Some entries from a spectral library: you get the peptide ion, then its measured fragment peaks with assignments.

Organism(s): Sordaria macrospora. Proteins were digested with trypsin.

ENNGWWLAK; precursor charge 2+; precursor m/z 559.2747
84.045 32 immonium E-H2O
84.081 19 immonium K-NH3
86.097 27 immonium L/I
87.056 9 immonium N
88.039 3
102.055 22 a1+
110.071 5
120.081 7
129.066 3
129.102 36 y1-H2O+
130.086 31 y1-NH3+
136.075 4
147.113 62 y1+
159.091 48 immonium W
173.128 12
175.119 3
181.060 12
183.113 4
196.714 4
198.087 3
199.071 10
200.139 15 y2-H2O+
201.122 9 y2-NH3+
208.071 6
209.056 10
216.097 5 a2+
218.149 100 y2+
226.082 32 b2-H2O+
227.066 6 b2-NH3+
244.089 10 b2+
259.123 7
272.176 9 internal WL-CO
278.076 3
295.103 6
300.170 10 internal WL
323.097 13
331.233 57 y3+
340.126 11 b3-H2O+
358.152 11 internal NGW
371.206 6 internal WLA
373.164 6 internal WW
380.117 6
397.146 25 b4-H2O+
430.186 10 internal GWW
503.165 4
517.314 78 y4+
520.193 5
521.177 30
527.201 3
538.203 33
539.193 4
543.276 3
549.173 15
555.227 10
566.197 23
583.222 11 b5-H2O+
623.218 6
625.248 4
640.246 9
703.390 17 y5+
752.270 9
760.413 36 y6+
857.421 7 y7-NH3+
874.454 21 y7+
Reliability: 99%

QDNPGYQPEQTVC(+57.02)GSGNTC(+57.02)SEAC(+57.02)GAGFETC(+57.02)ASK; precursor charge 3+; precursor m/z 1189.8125
290.149 8
305.182 8 y3+
318.145 4 internal PGY
335.172 3
341.108 18 b3-NH3+
355.161 13 internal QPE
410.166 12
438.157 27 b4-NH3+
446.203 40 internal PGYQ
450.161 5
456.209 5 internal PEQT
465.213 16 y4+
467.189 11
477.171 4
478.157 13 internal TC(+57.02)SE
495.183 100 b5-NH3+
537.268 9
549.230 3 y5-NH3+
555.279 5 internal PEQTV
566.261 28 y5+
577.205 3
613.226 10
630.253 20
658.247 27 b6-NH3+
672.301 3 internal PGYQPE
677.294 3 y6-H2O+
695.301 21 y6+
715.307 5 internal PEQTVC(+57.02)
769.281 8
786.304 7 b7-NH3+
800.359 5
842.370 13 y7+
881.374 4 y8-H2O+
883.383 3
899.392 62 y8+
970.428 14 y9+
982.463 3
1000.465 6
1024.353 3
1027.448 50 y10+
1106.414 4
1113.450 3
1131.470 5
1160.497 4
1170.461 4 y11-NH3+
1187.482 43 y11+
1241.487 4
1258.519 40
1374.577 3
1387.561 6 y13+
1388.551 8
1438.573 3 y27-NH3++
1474.596 19 y14+
1634.619 12 y15+
1736.667 4
1737.698 3
1849.678 4
1906.747 7 y18+
1907.710 3
2050.785 3 y20+
2210.807 14 y21+
2730.062 6
2748.074 16 y26-NH3+
2766.068 38
Reliability: 99%

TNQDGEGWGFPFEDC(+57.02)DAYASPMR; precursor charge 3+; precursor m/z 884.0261
216.098 6 b2+
217.133 39 internal FP-CO
245.128 27 internal FP
276.065 7 internal DC(+57.02)
277.117 3 internal FE
301.129 3 internal GWG
301.791 4
347.101 6 internal C(+57.02)DA
374.170 25 internal PFE
386.186 11 y3-NH3+
391.091 5 internal DC(+57.02)D
392.144 2 internal FED
403.212 54 y3+
442.157 3 b4-NH3+
459.184 6 b4+
473.211 3
485.209 3
489.198 25 internal PFED
490.246 70 y4+
502.124 3
561.280 84 y5+
584.197 3
610.216 2
611.199 3
627.236 3 b6-H2O+
628.229 7
645.248 12 b6+
649.226 6 internal PFEDC(+57.02)
667.233 4
673.245 2
684.254 7 b7-H2O+
724.344 81 y6+
746.248 3
764.253 38 internal PFEDC(+57.02)D
780.317 10
795.381 62 y7+
807.299 2
808.288 5
817.289 4
835.296 19
853.314 10
853.845 3
870.334 5 b8-H2O+
871.318 11 b8-NH3+
888.338 8 b8+
910.414 41 y8+
927.362 9 b9-H2O+
928.348 12 b9-NH3+
945.372 14 b9+
946.360 9
1040.379 2
1047.422 3
1057.390 14
1070.435 50 y9+
1074.415 16 b10-H2O+
1092.434 23 b10+
1185.465 73 y10+
1296.486 15 y11-H2O+
1314.504 70 y11+
1461.579 39 y12+
1540.620 10 y13-H2O+
1558.642 100 y13+
1559.625 34
1560.573 4
Reliability: 99%

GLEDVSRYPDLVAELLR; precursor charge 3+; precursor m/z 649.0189
136.073 7 immonium Y
143.118 100 a2+
171.112 40 b2+
175.119 21 y1+
187.107 3 internal VS
203.102 6
213.086 9 internal PD
227.066 3 internal ED-H2O
227.114 3
228.098 3
244.141 2 internal SR
245.076 6 internal ED
263.139 11
271.176 5 y2-NH3+
288.201 5 y2+
300.154 6 b3+
301.789 3
326.173 3 internal PDL
369.226 8
401.287 18 y3+
415.182 7 b4+
458.234 3 internal DVSR
485.260 3
486.253 3
530.330 21 y4+
569.265 4
601.368 95 y5+
619.284 8
673.377 3
697.361 4
700.436 39 y6+
716.402 25 y12++
716.902 48
757.389 16 b7+
765.937 20 y13++
766.436 46
813.522 34 y7+
823.451 17 y14++
823.949 67
824.440 10
826.407 16
833.370 6
834.386 5
878.960 3 y15-H2O++
879.462 15 y15-NH3++
879.949 6
887.962 15 y15++
888.471 98
892.443 3
893.455 4
920.442 11 b8+
928.536 8 y8+
939.493 12
944.403 13
962.424 15
1025.602 23 y9+
1052.567 3
1057.501 3
1075.499 5
1132.523 31 b10+
1188.642 7 y10+
1189.661 11
1245.607 22 b11+
1927.013 6
Reliability: 99%